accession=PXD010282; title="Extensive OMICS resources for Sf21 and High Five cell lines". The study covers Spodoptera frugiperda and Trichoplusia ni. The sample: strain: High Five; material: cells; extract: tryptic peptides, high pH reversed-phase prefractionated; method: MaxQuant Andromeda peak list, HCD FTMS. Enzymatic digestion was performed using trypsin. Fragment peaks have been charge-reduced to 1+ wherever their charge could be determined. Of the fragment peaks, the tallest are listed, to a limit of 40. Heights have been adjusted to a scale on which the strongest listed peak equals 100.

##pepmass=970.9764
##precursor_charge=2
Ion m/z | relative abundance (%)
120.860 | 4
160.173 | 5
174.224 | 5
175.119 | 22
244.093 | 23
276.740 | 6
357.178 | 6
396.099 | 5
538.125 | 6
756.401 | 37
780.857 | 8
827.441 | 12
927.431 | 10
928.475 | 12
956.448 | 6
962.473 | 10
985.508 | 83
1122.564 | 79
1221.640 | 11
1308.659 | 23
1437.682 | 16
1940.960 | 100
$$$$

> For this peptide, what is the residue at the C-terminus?
R = arginine.

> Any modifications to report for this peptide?
Yes. To report: deamidation on N1.

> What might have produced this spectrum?
N(+0.98)GALFESVHGTAPGIAGADR
Assignment confidence: very likely

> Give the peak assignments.
175.119 is y1 +R, 756.401 is y8, 827.441 is y9 +A, 928.475 is y10 +T, 985.508 is y11 +G, 1122.564 is y12 +H, 1221.640 is y13 +V, 1308.659 is y14 +S, 244.093 is b3 +N(+0.98)GA, 357.178 is b4 +L, 956.448 is b9, 962.473 is precursor-NH3(2+)